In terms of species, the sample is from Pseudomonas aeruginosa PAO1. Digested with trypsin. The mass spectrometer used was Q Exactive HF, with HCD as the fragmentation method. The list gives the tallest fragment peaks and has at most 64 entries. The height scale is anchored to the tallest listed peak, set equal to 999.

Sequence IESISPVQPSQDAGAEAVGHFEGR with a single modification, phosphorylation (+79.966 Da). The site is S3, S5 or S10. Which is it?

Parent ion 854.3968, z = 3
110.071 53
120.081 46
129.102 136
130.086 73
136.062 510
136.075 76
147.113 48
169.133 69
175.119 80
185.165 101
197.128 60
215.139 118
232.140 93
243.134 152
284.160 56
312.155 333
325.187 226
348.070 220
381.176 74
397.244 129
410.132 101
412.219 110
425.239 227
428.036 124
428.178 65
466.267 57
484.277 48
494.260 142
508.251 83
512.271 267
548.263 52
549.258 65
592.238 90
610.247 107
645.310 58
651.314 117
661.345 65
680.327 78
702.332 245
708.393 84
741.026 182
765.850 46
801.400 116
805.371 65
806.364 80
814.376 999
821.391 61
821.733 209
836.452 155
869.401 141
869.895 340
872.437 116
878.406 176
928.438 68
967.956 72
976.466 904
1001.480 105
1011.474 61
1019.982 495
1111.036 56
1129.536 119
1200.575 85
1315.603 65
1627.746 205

Take b3 at 410.132 and y20^2 at 1019.982: this evidence fits S3 and not S5. A modification at S3 accounts for y16^2 at 814.376, y19^2 at 976.466 and y20^2 at 1019.982, whereas one at S10 does not. S3 carries the modification: IES(ph)ISPVQPSQDAGAEAVGHFEGR.

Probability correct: 99%
Matched peaks: 110.07 [imm H], 120.08 [imm F], 169.13 [int. PV-CO], 175.12 [y1], 197.13 [int. PV], 215.14 [a2], 232.14 [y2], 243.13 [b2], 284.16 [int. SPV], 312.16 [b3-H3PO4], 325.19 [int. PVQ], 397.24 [int. ISPV], 410.13 [b3], 412.22 [int. SPVQ], 425.24 [b4-H3PO4], 428.18 [int. PSQD], 508.25 [y4], 512.27 [b5-H3PO4], 592.24 [b5-H2O], 610.25 [b5], 645.31 [y5], 702.33 [y6], 708.39 [b7-H3PO4], 765.85 [y15^2], 801.40 [y7], 805.37 [y16-H2O^2], 806.36 [b7], 814.38 [y16^2], 821.73 [precursor-H3PO4^3], 836.45 [b8-H3PO4], 869.40 [y17-H2O^2], 869.90 [y17-NH3^2], 872.44 [y8], 878.41 [y17^2], 967.96 [y19-NH3^2], 976.47 [y19^2], 1001.48 [y9], 1011.47 [y20-NH3^2], 1019.98 [y20^2], 1111.04 [y22-H3PO4^2], 1129.54 [y11], 1200.58 [y12], 1315.60 [y13], 1627.75 [y16]